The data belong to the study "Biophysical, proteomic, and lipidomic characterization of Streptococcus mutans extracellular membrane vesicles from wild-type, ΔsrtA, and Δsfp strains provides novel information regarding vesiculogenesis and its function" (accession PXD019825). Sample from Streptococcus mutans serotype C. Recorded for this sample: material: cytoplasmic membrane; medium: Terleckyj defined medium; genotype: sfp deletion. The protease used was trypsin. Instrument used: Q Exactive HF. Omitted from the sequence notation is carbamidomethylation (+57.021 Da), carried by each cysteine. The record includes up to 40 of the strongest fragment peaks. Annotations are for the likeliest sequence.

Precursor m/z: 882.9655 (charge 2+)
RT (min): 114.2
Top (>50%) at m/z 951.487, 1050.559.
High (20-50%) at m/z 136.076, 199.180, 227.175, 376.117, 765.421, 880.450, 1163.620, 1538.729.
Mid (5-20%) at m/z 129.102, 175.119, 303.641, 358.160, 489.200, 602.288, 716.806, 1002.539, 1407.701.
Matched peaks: 136.076 = immonium Y, 175.119 = y1, 199.180 = a2, 227.175 = b2, 358.160 = internal-DEI, 376.117 = internal-MDE, 489.200 = internal-IMDE, 602.288 = b5, 765.421 = y6, 880.450 = y7, 951.487 = y8, 1050.559 = y9, 1163.620 = y10, 1407.701 = y12, 1538.729 = y13
Proposed peptides:
- LIMDEIVADSNLIYR (99%)
PTMs: none; Elemental formula: C78H129N19O25S; Mass error: +2.1 ppm; Share of listed intensity explained: 91%; Cleavages seen: 8 of 14; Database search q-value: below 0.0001; Protein match: Phosphoenolpyruvate carboxylase (ppc, Q8DV10); Taxon: Streptococcus mutans; Residues whose order the peaks leave open: D4-E5, S10-Y14